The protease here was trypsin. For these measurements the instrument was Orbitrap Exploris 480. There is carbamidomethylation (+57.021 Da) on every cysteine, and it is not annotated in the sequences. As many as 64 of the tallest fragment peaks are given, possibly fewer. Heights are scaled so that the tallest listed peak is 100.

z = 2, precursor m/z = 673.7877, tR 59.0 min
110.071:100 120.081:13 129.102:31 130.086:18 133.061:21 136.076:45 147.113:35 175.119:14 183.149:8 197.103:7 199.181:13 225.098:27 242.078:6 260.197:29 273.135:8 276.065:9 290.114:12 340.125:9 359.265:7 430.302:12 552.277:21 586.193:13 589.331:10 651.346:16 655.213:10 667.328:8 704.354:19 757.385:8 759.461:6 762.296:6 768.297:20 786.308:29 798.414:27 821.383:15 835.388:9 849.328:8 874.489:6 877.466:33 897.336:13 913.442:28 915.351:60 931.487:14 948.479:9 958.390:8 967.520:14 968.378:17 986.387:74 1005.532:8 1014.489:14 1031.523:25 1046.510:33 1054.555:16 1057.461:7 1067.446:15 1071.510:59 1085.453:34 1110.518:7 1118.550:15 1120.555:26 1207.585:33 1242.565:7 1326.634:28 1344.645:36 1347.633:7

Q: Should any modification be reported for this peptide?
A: Nope.

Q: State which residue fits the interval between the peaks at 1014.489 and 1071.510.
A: A residue mass of 57.021, that of glycine (G), matches the observed gap of 57.021.

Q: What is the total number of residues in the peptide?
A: 11 residues in total.

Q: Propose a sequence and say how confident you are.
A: DCGTDFVFTER - very high

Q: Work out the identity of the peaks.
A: [(120.081, "immonium F"), (175.119, "y1"), (276.065, "b2"), (552.277, "y4"), (651.346, "y5"), (798.414, "y6"), (913.442, "y7"), (1014.489, "y8"), (1071.510, "y9")]
Looks chimeric with: HSDMDSLEAVLK, charge 2, m/z 672.83; its peaks: y1 147.113, b2 225.098, y2 260.197, b3 340.125, y3 359.265, y4 430.302, b5 586.193, y7 759.461, b7 786.308, y8 874.489, b8 915.351, b9 986.387, y9 1005.532, b10 1085.453, y10 1120.555, y11 1207.585